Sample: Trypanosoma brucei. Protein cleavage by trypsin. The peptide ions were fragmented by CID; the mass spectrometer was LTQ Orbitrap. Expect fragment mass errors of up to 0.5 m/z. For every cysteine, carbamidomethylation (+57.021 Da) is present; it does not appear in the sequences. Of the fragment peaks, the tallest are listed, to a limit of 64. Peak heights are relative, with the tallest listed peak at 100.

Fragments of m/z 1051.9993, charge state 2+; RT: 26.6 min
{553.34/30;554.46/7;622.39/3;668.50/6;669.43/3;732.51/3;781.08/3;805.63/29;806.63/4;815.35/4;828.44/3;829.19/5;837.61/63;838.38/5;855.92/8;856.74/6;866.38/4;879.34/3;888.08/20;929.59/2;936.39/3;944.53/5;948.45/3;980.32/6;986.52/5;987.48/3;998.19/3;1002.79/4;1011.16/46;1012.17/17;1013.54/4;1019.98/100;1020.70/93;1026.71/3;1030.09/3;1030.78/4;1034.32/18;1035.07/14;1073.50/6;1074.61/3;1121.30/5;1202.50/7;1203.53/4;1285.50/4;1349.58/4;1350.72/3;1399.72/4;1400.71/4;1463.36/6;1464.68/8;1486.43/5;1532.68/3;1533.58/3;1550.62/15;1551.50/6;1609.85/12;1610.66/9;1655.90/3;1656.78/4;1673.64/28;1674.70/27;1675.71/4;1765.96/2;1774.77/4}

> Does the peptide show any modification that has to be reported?
Yes, oxidation on M9.

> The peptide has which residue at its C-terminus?
R, arginine.

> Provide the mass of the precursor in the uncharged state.
It comes to 2101.984 Da, via (m/z − 1.00728) × 2.

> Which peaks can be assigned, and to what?
- y4, 553.34
- y6 +FD, 815.35
- y7 +N, 929.59
- y8 +G, 986.52
- y9 +S, 1073.50
- y10 +E, 1202.50
- y11 +M(+15.99), 1349.58
- y12^2 +N, 732.51
- y14 +PI, 1673.64
- y14^2, 837.61
- y15 +T, 1774.77
- y15^2, 888.08
- y16^2 +L, 944.53
- b15, 1550.62
- b17 +SK, 1765.96
- y14-NH3, 1656.78
- b7-H2O, 622.39
- b10-NH3, 1013.54
- b15-H2O, 1532.68
- y4+i, 554.46
- y8+i, 987.48
- y9+i, 1074.61
- y10+i, 1203.53
- y11+i, 1350.72
- b15+i, 1551.50
- y14+i, 1674.70

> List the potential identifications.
{"GSALTPINM(+15.99)ESGNFDSKYR": 0.99}

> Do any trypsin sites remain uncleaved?
Cleavage was missed after K17, for a total of 1.

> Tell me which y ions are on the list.
y4, y6, y7, y8, y9, y10, y11, y12, y14, y15 and y16.

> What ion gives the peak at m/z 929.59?
The identity of the m/z 929.59 peak is y7: the last 7 residues (NFDSKYR), charge 1+.

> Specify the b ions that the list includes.
b15 and b17.